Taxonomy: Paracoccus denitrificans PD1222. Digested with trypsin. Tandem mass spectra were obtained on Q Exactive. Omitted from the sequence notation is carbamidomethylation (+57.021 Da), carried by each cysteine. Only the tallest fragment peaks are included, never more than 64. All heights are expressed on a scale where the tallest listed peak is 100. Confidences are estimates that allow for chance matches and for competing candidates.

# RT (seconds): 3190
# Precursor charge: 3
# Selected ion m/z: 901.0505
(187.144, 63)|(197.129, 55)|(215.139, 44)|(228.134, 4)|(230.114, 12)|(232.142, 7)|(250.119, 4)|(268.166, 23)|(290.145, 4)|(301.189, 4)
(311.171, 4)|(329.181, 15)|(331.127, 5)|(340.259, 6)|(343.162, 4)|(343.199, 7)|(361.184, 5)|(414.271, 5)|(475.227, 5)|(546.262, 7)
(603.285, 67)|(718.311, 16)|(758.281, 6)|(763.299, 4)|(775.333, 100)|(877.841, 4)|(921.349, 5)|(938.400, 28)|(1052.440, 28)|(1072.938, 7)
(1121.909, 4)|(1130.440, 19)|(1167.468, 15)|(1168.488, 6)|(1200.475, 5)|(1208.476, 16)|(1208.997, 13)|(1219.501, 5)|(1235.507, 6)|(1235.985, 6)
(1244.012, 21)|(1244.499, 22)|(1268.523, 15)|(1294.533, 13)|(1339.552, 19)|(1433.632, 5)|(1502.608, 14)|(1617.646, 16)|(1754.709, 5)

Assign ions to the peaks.
y2 = 290.145; y3 = 361.184; y4 = 475.227; y5 = 546.262; y6 = 603.285; y7 = 718.311; y8 = 775.333; y9 = 938.400; y10 = 1052.440; y11 = 1167.468; y12 = 1268.523; y13 = 1339.552; y14 = 1502.608; y15 = 1617.646; y16 = 1754.709; y16^2 = 877.841; y19^2 = 1072.938; y20^2 = 1130.440; y22^2 = 1208.476; y23^2 = 1244.012; y24^2 = 1294.533; b2 = 215.139; b4 = 343.199; b13 = 1433.632; y23-NH3^2 = 1235.507; b2-H2O = 197.129; b3-H2O = 268.166; a2 = 187.144; int(AGV) = 228.134; int(TAG) = 230.114; int(TAGV) = 329.181; int(TDN) = 331.127; int(AGVD) = 343.162

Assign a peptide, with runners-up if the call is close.
* ITAGVDFNEHDYATDNYGDGANADR (prob. 99%)

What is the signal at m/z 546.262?
m/z 546.262 is y5: the last 5 residues (ANADR), charge 1+.